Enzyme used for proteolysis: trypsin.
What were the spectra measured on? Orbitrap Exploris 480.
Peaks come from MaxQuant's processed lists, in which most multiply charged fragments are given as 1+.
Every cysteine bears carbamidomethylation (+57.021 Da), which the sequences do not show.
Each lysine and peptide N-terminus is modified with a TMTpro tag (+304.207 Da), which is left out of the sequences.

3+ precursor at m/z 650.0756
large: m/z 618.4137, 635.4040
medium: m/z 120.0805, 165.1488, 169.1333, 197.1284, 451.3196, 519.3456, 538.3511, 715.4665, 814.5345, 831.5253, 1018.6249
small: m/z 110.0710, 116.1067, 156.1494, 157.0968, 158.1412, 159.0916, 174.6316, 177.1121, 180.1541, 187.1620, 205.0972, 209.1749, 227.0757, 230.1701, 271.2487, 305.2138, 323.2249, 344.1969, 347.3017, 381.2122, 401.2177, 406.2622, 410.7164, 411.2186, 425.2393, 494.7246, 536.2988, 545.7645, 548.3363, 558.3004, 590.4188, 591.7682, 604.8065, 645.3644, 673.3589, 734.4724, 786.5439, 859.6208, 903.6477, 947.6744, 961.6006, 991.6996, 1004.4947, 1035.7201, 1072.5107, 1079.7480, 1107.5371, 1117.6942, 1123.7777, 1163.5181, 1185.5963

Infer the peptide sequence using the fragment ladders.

The uncharged mass of the precursor at m/z 650.0756 (3+) is 1947.205 Da.

The y-ion series, read from the C-terminus, with a start of 19.018 (water plus a proton):
y1 451.3196: +432.3018 = K(+304.21)
y2 538.3511: +87.0315 = S
y3 635.4040: +97.0529 = P
y4 734.4724: +99.0684 = V
y5 831.5253: +97.0529 = P
Mass difference, last y ion to MH+: 1116.69 = a stretch of undetermined residues

The b series is read from the N-terminus and starts from a proton (1.007):
b1 406.2622: +405.2549 = T with the terminal +304.21
b2 519.3456: +113.0834 = L/I
b3 618.4137: +99.0681 = V
b4 715.4665: +97.0528 = P
b5 814.5345: +99.0680 = V
b6 961.6006: +147.0661 = F
b7 1018.6249: +57.0243 = G
b8 1117.6942: +99.0693 = V

The matched sequence, TIVPVFGVPVPSK, has a theoretical mass of 1947.205 Da. These steps cannot tell L from I.

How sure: very strong, 99%
Peak identities:
120.08 immonium F
157.10 int. GV
169.13 int. VP-28
197.13 int. VP
205.10 int. FG
305.21 tag ion
344.20 int. PVF
381.21 int. PVPS
401.22 int. PVFG
406.26 b1
451.32 y1
519.35 b2
538.35 y2
590.42 a3
618.41 b3
635.40 y3
715.47 b4
734.47 y4
786.54 a5
814.53 b5
831.53 y5
961.60 b6
1018.62 b7
1117.69 b8